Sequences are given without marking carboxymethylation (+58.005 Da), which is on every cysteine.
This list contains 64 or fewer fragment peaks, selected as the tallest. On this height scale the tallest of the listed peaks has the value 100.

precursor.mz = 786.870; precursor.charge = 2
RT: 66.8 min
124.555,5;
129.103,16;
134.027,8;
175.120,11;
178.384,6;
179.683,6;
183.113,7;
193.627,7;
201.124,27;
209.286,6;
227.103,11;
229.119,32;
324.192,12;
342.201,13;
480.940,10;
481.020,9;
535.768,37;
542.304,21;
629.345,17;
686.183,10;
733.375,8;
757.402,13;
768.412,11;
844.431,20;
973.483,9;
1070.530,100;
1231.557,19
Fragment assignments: y1+ +R = 175.120 | y5+ = 542.304 | y6+ +S = 629.345 | y7+ +Q = 757.402 | y8+ +S = 844.431 | y9+ +E = 973.483 | y10+ +P = 1070.530 | y10++ = 535.768 | y11+ +C = 1231.557 | b2+ +EV = 229.119 | b3+ +L = 342.201 | b3-H2O+ = 324.192 | a2+ = 201.124 | internal-PE = 227.103
Best match: EVLCPESQSPNGVR - firm
Mods: only the fixed ones
Molecular formula: C64H105N19O25S
Intensity explained: 76%
Bonds covered: 9 of 13
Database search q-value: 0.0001
Protein: Ribosomal RNA processing protein 1 homolog B (RRP1B, Q14684)
Residues: 152-165
Taxon: Homo sapiens

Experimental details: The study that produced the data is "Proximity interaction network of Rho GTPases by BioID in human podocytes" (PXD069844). Species: Homo sapiens. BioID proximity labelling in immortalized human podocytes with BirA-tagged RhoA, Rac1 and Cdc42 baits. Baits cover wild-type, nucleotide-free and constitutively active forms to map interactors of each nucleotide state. Conditions of this sample: material: immortalized podocytes, streptavidin pulldown; treatment: BioID bait Cdc42; genotype: wild type. Peptides were produced with trypsin as the protease. MS instrument: Orbitrap Fusion.